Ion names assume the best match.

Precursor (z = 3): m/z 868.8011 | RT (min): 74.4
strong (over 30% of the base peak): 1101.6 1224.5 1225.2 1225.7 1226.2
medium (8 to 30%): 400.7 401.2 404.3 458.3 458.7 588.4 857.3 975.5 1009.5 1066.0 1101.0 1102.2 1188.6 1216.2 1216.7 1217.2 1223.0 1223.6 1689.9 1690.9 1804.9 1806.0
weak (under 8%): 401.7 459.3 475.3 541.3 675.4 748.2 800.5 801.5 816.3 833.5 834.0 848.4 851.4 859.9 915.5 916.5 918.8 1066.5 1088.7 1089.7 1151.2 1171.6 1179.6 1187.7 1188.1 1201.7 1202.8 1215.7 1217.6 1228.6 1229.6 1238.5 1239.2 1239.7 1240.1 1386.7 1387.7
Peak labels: 800.5 (y6+); 400.7 (y6++); 915.5 (y7+); 458.7 (y7++); 1101.6 (y9+); 1188.6 (y10+); 1066.0 (y21++); 1101.0 (y22++); 404.3 (b1+); 475.3 (b2+); 588.4 (b3+); 675.4 (b4+); 975.5 (b8+); 1088.7 (b9+); 1201.7 (b10+); 1689.9 (b16+); 1804.9 (b17+); 1215.7 (b22++); 541.3 (y4-NH3+); 1171.6 (y10-NH3+); 1228.6 (y11-NH3+); 1386.7 (y13-NH3+); 833.5 (a6+); 1089.7 (b9+ M+1); 1202.8 (b10+ M+1); 1387.7 (y13-NH3+ M+1); 1690.9 (b16+ M+1); 1806.0 (b17+ M+1)
Assignment: (tmtpro)-VAISGEGGLLSAGSADDLEQVRR, very high
Formula: C103[13C]7H187N31[15N]2O39
Precursor mass error: -1.0 ppm
Share of listed intensity explained: 31%
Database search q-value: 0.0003
Protein match: Aminotransferase, DegT family (KY5_6967c, A0A291QKK9)
Species: Streptomyces formicae
Order not fixed by the main ion series: G5-G8, S11-G13, A15-D16, L18-R22

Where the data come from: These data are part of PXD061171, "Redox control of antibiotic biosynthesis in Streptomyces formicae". The sample was obtained from Streptomyces formicae. Experimental condition: material: whole-cell biomass; medium: SFM agar; time: 5 days growth. The protease used was trypsin. Instrument = Orbitrap Eclipse; fragmentation = CID. Low-resolution MS/MS; allow 0.5 m/z on fragment masses.